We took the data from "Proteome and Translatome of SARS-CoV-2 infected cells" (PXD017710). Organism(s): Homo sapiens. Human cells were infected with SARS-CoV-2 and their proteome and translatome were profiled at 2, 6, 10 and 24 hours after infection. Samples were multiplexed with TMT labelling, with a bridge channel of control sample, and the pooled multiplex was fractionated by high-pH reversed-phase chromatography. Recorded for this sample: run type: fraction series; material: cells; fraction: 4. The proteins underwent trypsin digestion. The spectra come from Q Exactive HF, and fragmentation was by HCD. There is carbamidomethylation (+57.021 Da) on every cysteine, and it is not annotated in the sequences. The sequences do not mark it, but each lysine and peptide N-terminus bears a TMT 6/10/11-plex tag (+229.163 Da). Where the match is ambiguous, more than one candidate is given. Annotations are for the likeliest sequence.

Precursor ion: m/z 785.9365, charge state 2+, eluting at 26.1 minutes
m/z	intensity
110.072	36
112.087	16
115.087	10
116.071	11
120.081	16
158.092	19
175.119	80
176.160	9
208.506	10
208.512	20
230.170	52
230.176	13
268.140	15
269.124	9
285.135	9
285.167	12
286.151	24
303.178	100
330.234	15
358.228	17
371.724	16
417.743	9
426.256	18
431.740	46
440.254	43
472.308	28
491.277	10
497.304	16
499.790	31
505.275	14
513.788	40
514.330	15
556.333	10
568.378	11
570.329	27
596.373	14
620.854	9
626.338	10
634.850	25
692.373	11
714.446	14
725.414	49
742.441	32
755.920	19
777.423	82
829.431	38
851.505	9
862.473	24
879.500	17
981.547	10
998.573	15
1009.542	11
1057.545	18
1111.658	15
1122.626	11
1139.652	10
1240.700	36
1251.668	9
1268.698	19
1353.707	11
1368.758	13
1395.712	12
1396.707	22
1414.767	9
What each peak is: 303.178 -> y2, 777.423 -> p-NH3^2, 175.119 -> y1, 230.170 -> whole tag, 725.414 -> b4-NH3, 431.740 -> b5-NH3^2, 440.254 -> b5^2, 513.788 -> b6^2, 829.431 -> y6, 1240.700 -> a8, 110.072 -> H immonium, 742.441 -> b4, 570.329 -> b7^2, 634.850 -> b8^2, 286.151 -> y2-NH3, 862.473 -> b5-NH3, 1268.698 -> b8, 158.092 -> y1-NH3, 1057.545 -> y8, 879.500 -> b5, 358.228 -> b1, 112.087 -> R-NH3 immonium, 120.081 -> F immonium, 497.304 -> b2-NH3, 1111.658 -> a7, 330.234 -> a1, 514.330 -> b2, 714.446 -> a4, 505.275 -> b6-NH3^2, 596.373 -> b3-NH3, 285.167 -> y2-H2O, 1122.626 -> b7-NH3, 692.373 -> y5, 1009.542 -> b6-NH3, 626.338 -> b8-NH3^2, 1139.652 -> b7, 1251.668 -> b8-NH3, 851.505 -> a5, 285.135 -> internal HF
Plausible peptides:
1) QRVEHFLEQR (almost certain)
Mods: only the fixed ones | Precursor mass error: +0.4 ppm | Share of listed intensity explained: 75% | Cleavages seen: 8 of 9 | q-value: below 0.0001 | Source protein: Receptor expression-enhancing protein 6 (REEP6, Q96HR9) | Location: 6-15 | Order not fixed by the main ion series: V3-E4